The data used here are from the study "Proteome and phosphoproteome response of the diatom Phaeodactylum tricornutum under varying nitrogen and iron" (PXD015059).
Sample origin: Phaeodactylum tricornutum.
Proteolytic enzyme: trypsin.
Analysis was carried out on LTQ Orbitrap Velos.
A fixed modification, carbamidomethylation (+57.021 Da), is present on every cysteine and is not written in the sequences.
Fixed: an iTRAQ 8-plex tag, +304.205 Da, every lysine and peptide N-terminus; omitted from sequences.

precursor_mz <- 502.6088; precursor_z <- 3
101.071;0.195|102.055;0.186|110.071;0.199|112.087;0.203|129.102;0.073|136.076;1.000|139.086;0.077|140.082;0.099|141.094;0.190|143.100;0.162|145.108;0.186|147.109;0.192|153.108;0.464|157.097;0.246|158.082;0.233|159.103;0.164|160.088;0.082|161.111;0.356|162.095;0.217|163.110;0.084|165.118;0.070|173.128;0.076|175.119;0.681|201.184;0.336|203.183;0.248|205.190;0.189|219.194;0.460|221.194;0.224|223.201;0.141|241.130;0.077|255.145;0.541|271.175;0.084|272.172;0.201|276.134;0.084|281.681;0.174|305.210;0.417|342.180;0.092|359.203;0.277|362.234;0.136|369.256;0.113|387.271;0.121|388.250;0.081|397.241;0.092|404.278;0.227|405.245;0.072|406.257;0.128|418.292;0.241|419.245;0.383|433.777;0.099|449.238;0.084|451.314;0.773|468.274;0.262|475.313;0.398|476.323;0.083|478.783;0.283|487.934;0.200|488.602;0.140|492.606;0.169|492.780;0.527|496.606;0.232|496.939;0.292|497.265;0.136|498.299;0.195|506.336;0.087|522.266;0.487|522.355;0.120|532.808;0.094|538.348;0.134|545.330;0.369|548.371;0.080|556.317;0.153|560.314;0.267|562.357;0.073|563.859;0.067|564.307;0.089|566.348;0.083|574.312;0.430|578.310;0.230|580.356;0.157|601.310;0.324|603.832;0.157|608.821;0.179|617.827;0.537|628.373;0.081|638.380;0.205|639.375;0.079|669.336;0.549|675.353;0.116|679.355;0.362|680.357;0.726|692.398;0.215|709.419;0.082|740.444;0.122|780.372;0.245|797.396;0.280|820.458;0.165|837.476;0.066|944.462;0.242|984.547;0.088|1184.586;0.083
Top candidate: TRFQFYSPR
Estimated confidence: 0.99
PTMs: only the fixed ones
Calculated monoisotopic mass: 1504.8094 Da
Taxon: Phaeodactylum tricornutum
Assigned peaks: 175.12 [y_1]; 272.17 [y_2]; 359.20 [y_3]; 522.27 [y_4]; 669.34 [y_5]; 797.40 [y_6]; 944.46 [y_7]; 406.26 [b_1]; 562.36 [b_2]; 281.68 [b_2^2]; 709.42 [b_3]; 837.48 [b_4]; 419.25 [b_4^2]; 984.55 [b_5]; 492.78 [b_5^2]; 574.31 [b_6^2]; 617.83 [b_7^2]; 255.15 [y_2-NH3]; 342.18 [y_3-NH3]; 780.37 [y_6-NH3]; 545.33 [b_2-NH3]; 692.40 [b_3-NH3]; 820.46 [b_4-NH3]; 608.82 [b_7-H2O^2]; 496.61 [precursor-H2O^3]; 496.94 [precursor-NH3^3]; 101.07 [imm Q]; 112.09 [imm R-NH3]; 136.08 [imm Y]; 305.21 [tag ion]